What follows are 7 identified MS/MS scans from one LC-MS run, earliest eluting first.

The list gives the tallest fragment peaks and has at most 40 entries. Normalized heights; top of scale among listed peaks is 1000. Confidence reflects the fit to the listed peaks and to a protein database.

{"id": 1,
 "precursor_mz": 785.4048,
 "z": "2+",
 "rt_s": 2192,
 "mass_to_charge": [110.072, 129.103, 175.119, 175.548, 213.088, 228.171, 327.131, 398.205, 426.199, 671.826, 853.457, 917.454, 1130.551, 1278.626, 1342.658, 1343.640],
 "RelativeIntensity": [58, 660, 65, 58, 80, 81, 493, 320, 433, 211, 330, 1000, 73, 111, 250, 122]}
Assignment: KVPDNVPQQEM[Oxidation]LR
P(correct): 90%
PTMs: oxidation on M11 | Precursor error: -1.9 ppm | Taxon: Paracoccus denitrificans
Ions assigned: y1 (175.119) | y7 (917.454) | y11^2+ (671.826) | b2 (228.171) | y7-64 (853.457) | PDN internal (327.131) | VPDN internal (426.199)

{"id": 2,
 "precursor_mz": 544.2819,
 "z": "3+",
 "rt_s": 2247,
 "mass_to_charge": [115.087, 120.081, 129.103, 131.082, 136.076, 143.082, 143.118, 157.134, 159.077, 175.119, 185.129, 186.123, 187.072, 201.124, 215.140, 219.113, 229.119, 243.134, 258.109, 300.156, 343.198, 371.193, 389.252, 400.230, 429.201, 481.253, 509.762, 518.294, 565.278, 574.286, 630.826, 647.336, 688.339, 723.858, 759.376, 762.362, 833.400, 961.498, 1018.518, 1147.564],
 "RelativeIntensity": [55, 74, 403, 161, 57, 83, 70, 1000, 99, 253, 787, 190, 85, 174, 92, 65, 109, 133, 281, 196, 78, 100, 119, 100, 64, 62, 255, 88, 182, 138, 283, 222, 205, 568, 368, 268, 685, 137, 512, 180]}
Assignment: LAADLEGKADEETIR
P(correct): 99%
PTMs: none | Precursor error: +1.8 ppm | Taxon: Paracoccus denitrificans
Ions assigned: y1 (175.119) | y3 (389.252) | y4 (518.294) | y5 (647.336) | y6 (762.362) | y7 (833.400) | y8 (961.498) | y8^2+ (481.253) | y9 (1018.518) | y9^2+ (509.762) | y10 (1147.564) | y10^2+ (574.286) | y11^2+ (630.826) | y12^2+ (688.339) | y13^2+ (723.858) | y14^2+ (759.376) | b2 (185.129) | b4 (371.193) | y3-18^2+ (186.123) | y10-18^2+ (565.278) | a2 (157.134) | a4 (343.198) | AA-28 internal (115.087) | AA internal (143.082) | AD-28 internal (159.077) | AD internal (187.072) | DL-28 internal (201.124) | TI internal (215.140) | DL internal (229.119) | LE internal (243.134) | AAD internal (258.109) | ADL internal (300.156) | ADLE internal (429.201)

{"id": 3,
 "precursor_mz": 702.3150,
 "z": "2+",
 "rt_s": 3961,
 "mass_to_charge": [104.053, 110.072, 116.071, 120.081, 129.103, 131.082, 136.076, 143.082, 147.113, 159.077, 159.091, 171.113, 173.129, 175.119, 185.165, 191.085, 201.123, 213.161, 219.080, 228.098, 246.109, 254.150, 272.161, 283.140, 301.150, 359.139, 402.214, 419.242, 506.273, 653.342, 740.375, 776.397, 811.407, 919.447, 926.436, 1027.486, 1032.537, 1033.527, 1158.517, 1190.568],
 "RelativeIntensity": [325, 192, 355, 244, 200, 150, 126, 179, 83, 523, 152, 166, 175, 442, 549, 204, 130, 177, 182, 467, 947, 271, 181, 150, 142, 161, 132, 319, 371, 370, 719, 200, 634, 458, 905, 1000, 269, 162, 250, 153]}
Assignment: TGSMTDASFSPFR
P(correct): 99%
PTMs: none | Precursor error: -2.3 ppm | Taxon: Paracoccus denitrificans
Ions assigned: y1 (175.119) | y3 (419.242) | y4 (506.273) | y5 (653.342) | y6 (740.375) | y7 (811.407) | y8 (926.436) | y9 (1027.486) | y10 (1158.517) | b2 (159.077) | b3 (246.109) | y3-17 (402.214) | b3-18 (228.098) | b4-18 (359.139) | a2 (131.082) | SM-28 internal (191.085) | SM internal (219.080) | immonium M (104.053) | immonium F (120.081)

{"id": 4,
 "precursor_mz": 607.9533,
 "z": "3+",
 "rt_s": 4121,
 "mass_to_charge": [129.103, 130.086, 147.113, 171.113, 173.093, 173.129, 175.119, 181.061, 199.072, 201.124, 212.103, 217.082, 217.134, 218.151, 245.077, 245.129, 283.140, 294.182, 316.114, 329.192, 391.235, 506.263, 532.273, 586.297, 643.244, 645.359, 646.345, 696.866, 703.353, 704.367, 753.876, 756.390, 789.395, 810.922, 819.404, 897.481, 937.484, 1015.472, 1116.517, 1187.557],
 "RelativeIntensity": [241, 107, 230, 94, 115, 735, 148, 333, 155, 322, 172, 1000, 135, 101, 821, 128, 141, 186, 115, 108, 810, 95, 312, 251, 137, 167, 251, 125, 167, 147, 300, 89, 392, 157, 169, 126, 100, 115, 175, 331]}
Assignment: DEATGERLDSLEDPFK
P(correct): 99%
PTMs: none | Precursor error: -2.6 ppm | Taxon: Paracoccus denitrificans
Ions assigned: y1 (147.113) | y2 (294.182) | y3 (391.235) | y4 (506.263) | y9^2+ (532.273) | y12^2+ (703.353) | y13^2+ (753.876) | y14^2+ (789.395) | b2 (245.077) | b3 (316.114) | b11 (1187.557) | y1-18 (129.103) | y1-17 (130.086) | a2 (217.082) | AT internal (173.093) | SL-28 internal (173.129) | SL internal (201.124) | PF-28 internal (217.134) | PF internal (245.129)

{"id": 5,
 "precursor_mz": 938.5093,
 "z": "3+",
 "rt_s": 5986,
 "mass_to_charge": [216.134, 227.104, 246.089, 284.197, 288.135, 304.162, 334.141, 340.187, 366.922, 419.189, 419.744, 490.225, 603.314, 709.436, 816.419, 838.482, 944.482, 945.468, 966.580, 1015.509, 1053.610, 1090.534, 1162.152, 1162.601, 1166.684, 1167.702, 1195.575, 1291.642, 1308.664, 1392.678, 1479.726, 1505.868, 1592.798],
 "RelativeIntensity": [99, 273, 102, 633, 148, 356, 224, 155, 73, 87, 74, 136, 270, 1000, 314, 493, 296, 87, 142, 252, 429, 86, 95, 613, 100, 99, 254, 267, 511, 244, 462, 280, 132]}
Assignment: ASFADPENHIILPEIISKEPLGPAVR
P(correct): 90%
PTMs: none | Precursor error: -2.2 ppm | Taxon: Paracoccus denitrificans
Ions assigned: y7 (709.436) | y8 (838.482) | y8^2+ (419.744) | y9 (966.580) | y10 (1053.610) | y11 (1166.684) | y14 (1505.868) | b11 (1195.575) | b12 (1308.664) | b3-18 (288.135) | b12-17 (1291.642) | SK internal (216.134) | PE internal (227.104) | FAD internal (334.141) | LPE internal (340.187)

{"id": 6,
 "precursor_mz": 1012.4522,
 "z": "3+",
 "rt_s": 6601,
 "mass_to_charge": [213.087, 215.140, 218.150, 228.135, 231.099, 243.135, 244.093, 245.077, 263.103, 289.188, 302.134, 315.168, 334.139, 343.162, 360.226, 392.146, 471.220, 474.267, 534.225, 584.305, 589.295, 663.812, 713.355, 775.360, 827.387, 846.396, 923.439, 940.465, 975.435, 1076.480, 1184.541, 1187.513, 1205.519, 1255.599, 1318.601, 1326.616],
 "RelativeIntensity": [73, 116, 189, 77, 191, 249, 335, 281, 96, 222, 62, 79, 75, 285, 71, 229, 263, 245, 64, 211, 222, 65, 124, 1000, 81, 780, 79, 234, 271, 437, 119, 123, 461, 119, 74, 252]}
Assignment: DAGVQIENLDEAAFDEIETEAGEDNAAAK
P(correct): 90%
PTMs: none | Precursor error: -5.9 ppm | Taxon: Paracoccus denitrificans
Ions assigned: y2 (218.150) | y3 (289.188) | y4 (360.226) | y5 (474.267) | y6 (589.295) | y8 (775.360) | y9 (846.396) | y10 (975.435) | y11 (1076.480) | y12 (1205.519) | y13 (1318.601) | b3 (244.093) | b4 (343.162) | b5 (471.220) | b6 (584.305) | b7 (713.355) | b8 (827.387) | b9 (940.465) | b11 (1184.541) | b12 (1255.599) | b13 (1326.616) | y12-18 (1187.513) | b9-17 (923.439) | a4 (315.168) | ET-18 internal (213.087) | IE-28 internal (215.140) | VQ internal (228.135) | ET internal (231.099) | IE internal (243.135) | DE internal (245.077) | FD internal (263.103) | TEA internal (302.134) | AFD internal (334.139) | FDE internal (392.146)

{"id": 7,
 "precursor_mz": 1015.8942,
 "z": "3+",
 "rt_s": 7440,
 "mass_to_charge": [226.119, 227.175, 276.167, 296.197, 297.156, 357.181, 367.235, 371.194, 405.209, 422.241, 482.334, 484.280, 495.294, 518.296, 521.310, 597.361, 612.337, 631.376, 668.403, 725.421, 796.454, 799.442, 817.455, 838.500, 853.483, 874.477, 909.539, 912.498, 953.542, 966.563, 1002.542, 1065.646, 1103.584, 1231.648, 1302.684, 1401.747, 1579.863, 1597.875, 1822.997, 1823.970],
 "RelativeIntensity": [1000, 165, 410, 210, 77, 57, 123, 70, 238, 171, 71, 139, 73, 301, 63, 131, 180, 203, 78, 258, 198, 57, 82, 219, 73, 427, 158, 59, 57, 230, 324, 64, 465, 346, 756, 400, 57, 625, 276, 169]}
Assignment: LILQDAALAGVSAPQPVVAQTQGWLLETR
P(correct): 99%
PTMs: none | Precursor error: -1.7 ppm | Taxon: Paracoccus denitrificans
Ions assigned: y2 (276.167) | y3 (405.209) | y4 (518.296) | y5 (631.376) | y6 (817.455) | y7 (874.477) | y8 (1002.542) | y9 (1103.584) | y10 (1231.648) | y11 (1302.684) | y12 (1401.747) | y14 (1597.875) | y14^2+ (799.442) | y16 (1822.997) | b2 (227.175) | b7 (725.421) | b8 (838.500) | b9 (909.539) | b10 (966.563) | b11 (1065.646) | y14-18 (1579.863) | PQ internal (226.119) | PVV internal (296.197) | APQ internal (297.156) | PVVA internal (367.235) | DAAL internal (371.194) | PQPV internal (422.241) | PVVAQ internal (495.294) | PQPVV internal (521.310)

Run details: Taxon: Paracoccus denitrificans PD1222. The study asks how marine Proteobacteria assimilate glyoxylate derived from glycolate, and proposes the β-hydroxyaspartate cycle. The proteome of Paracoccus denitrificans grown on glycolate was compared with growth on succinate, with four replicate cultures per carbon source. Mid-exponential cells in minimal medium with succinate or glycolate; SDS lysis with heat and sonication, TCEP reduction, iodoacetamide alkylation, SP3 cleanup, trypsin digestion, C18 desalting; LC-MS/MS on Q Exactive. Conditions of this sample: strain: PD1222; material: cells; time: mid-exponential phase; extract: SDS lysate, tryptic peptides (SP3). Cleavage enzyme: trypsin. What were the spectra measured on? Q Exactive.